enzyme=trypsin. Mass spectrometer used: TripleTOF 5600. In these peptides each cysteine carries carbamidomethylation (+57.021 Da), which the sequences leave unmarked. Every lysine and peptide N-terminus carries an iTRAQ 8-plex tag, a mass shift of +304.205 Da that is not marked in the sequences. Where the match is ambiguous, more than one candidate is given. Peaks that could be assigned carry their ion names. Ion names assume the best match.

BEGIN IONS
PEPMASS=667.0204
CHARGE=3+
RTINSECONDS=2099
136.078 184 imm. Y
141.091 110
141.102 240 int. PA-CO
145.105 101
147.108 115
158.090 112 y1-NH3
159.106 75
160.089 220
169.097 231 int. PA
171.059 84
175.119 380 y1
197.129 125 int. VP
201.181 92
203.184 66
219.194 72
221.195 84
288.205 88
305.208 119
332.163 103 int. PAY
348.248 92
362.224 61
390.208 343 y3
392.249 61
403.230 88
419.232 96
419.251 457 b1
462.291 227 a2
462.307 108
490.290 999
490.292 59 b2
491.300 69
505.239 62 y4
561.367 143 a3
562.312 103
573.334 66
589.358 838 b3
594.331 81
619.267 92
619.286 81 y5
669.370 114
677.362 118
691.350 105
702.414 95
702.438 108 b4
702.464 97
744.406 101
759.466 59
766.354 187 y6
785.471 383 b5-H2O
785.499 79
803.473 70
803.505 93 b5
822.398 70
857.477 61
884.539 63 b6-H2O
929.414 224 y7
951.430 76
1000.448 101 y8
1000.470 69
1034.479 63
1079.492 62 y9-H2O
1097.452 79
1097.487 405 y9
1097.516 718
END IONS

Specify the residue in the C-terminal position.
It is arginine (R).

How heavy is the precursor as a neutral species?
1998.039 Da, i.e. (m/z − 1.00728) × 3.

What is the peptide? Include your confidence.
NAVITVPAYFNDSQR (near certain, 99%)